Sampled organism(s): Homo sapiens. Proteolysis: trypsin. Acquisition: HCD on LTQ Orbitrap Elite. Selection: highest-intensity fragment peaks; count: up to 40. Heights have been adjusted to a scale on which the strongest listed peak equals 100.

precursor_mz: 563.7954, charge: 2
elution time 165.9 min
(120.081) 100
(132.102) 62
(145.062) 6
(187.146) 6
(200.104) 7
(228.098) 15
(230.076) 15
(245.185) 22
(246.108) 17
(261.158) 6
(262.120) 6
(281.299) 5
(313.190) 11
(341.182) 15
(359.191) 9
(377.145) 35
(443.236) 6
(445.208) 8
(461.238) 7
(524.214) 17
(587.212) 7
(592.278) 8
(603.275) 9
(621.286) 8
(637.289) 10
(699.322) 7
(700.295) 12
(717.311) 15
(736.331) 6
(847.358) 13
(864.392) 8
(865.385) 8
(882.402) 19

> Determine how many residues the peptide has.
It has 10 residues.

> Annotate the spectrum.
Imm-F (120.081), y1 (132.102), b2 (145.062), b3-H2O (228.098), int DN (230.076), y2 (245.185), b3 (246.108), int IF (261.158), int NF (262.120), b4-H2O (341.182), b4 (359.191), int FDN (377.145), int FDNF (524.214), b6-H2O (603.275), b6 (621.286), b7-H2O (717.311), b8-H2O (864.392), b8 (882.402)

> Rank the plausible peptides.
1. SGTIFDNFLI (firm, 99%)